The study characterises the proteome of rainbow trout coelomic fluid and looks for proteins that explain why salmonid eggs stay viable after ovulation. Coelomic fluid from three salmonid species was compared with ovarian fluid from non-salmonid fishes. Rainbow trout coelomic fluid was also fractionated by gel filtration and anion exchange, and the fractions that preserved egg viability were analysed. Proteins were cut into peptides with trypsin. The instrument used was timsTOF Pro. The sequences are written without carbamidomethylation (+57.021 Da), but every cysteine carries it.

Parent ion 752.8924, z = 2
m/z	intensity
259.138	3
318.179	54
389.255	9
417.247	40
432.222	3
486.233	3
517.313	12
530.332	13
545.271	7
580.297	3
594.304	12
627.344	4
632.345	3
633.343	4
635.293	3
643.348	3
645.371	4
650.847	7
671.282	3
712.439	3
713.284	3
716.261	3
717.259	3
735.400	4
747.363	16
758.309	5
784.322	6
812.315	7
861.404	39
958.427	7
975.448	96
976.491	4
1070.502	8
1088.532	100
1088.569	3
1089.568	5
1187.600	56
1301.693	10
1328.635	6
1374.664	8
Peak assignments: 318.179 = b3, 389.255 = a4, 417.247 = b4, 486.233 = internal-DWAL, 517.313 = y4, 530.332 = b5, 594.304 = y10++, 627.344 = b6-NH3, 632.345 = y5, 650.847 = y11++, 747.363 = y6, 861.404 = y7, 958.427 = y8-NH3, 975.448 = y8, 1088.532 = y9, 1187.600 = y10
Call: GFIVINNDDWALK
Probability: 99%
Not ruled out: none
Chemical formula: C70H105N17O20; Precursor mass error: -1.3 ppm; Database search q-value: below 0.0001; Observed mass: 1503.770 Da